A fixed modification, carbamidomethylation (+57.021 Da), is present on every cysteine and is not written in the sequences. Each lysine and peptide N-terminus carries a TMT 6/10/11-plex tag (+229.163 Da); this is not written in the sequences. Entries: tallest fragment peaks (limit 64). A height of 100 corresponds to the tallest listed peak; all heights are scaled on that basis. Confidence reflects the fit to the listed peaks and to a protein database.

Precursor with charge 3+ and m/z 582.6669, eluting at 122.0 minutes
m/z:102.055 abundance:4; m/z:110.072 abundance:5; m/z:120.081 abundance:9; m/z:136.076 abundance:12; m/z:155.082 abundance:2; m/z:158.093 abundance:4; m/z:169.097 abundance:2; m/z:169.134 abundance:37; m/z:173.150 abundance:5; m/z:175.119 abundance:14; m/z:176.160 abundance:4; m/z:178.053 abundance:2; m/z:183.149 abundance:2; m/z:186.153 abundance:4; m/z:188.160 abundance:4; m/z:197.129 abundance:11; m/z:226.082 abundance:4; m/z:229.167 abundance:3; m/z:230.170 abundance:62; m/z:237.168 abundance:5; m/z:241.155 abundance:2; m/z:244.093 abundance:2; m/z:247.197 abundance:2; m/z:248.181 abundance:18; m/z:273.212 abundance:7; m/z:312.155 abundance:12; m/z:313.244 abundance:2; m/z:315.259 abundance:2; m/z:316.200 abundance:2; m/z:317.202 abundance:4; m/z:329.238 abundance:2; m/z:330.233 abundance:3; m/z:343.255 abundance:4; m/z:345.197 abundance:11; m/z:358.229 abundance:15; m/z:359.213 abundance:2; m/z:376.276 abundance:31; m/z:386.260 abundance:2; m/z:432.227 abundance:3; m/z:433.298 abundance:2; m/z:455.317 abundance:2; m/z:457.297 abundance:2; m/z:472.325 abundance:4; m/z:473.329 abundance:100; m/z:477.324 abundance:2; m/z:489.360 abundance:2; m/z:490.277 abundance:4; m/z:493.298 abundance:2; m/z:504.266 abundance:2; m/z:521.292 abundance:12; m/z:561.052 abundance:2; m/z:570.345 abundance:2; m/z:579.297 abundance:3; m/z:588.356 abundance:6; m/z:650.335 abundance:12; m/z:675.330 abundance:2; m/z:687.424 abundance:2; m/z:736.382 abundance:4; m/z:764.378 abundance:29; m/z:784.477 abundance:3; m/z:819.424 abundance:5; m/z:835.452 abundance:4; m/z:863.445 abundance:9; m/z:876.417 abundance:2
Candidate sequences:
1. QYENVVPVDPK (confidence 99%)
Theoretical neutral mass: 1744.9765 Da; Error: +1.3 ppm; Backbone bonds with an ion: 10 of 10; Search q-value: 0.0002; Residues the ladder does not order: none
Fragment assignments:
102.055 imm. E
136.076 imm. Y
169.134 int VP-CO
197.129 int VP
226.082 int EN-H2O
230.170 whole tag
237.168 y_2^2
244.093 int EN
312.155 int PVD
330.233 a_1
358.229 b_1
376.276 y_1
455.317 y_2-H2O
473.329 y_2
493.298 a_2
504.266 b_2-NH3
521.292 b_2
570.345 y_3-H2O
588.356 y_3
650.335 b_3
687.424 y_4
736.382 a_4
764.378 b_4
784.477 y_5
835.452 a_5
863.445 b_5

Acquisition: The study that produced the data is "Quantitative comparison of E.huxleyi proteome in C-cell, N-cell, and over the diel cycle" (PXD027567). Derived from Emiliania huxleyi. Proteins were cut into peptides with trypsin. These are HCD spectra acquired on Q Exactive HF.